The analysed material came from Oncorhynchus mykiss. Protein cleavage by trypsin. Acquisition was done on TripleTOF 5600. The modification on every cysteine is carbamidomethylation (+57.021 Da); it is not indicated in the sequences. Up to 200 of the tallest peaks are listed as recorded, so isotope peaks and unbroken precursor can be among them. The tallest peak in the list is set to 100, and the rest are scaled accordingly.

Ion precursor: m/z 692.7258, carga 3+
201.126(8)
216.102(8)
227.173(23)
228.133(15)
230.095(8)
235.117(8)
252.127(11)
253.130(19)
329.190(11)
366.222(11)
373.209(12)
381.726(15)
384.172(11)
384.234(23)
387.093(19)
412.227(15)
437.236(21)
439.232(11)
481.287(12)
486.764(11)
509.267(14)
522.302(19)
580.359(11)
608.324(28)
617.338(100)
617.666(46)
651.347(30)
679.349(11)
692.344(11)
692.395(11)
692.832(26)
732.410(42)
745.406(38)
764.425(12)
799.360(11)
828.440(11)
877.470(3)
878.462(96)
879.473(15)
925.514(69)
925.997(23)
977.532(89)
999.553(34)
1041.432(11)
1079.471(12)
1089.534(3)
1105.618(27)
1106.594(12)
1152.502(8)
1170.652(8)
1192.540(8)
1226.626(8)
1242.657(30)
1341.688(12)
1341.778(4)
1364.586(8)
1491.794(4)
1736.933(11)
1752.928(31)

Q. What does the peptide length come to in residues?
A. It has 19 residues.

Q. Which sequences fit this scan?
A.
* IIPPGSGIVHQVNLEYLAR	0.99

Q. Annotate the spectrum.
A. 227.173 -> b2+, 509.267 -> PPGSGI internal, 522.302 -> y4+, 651.347 -> y5+, 764.425 -> y6+, 828.440 -> y15++, 878.462 -> y7+, 879.473 -> y7+ iso1, 925.514 -> y17++, 977.532 -> y8+, 1105.618 -> y9+, 1242.657 -> y10+, 1752.928 -> y16+